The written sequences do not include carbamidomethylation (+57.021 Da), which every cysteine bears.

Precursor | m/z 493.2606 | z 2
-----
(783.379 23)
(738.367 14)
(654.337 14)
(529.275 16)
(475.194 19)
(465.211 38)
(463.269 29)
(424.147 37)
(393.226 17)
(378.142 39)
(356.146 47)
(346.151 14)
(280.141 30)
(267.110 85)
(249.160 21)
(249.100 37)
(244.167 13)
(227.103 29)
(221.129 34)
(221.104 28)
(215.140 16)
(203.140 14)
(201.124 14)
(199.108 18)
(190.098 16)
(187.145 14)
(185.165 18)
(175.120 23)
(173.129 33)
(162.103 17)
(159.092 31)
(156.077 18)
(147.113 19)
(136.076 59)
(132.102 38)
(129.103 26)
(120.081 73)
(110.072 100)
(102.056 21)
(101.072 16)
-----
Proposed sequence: AAHIFNEAL (prob. 80%) or none of these (prob. 20%)
Ion assignments: 102.056 -> Imm-E; 110.072 -> Imm-H; 120.081 -> Imm-F; 132.102 -> y(1); 203.140 -> y(2); 280.141 -> b(3); 393.226 -> b(4); 654.337 -> b(6); 783.379 -> b(7)

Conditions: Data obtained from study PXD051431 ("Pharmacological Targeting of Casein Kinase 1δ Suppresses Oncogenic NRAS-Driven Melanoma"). Material from Homo sapiens was analysed. Sample conditions: strain: SK-MEL-103; material: cells; treatment: bait: FLAG-S-NRAS Q61R; extract: tandem affinity purification (anti-FLAG then S-protein). Digestion was done with trypsin. Which instrument and fragmentation? Q Exactive and HCD.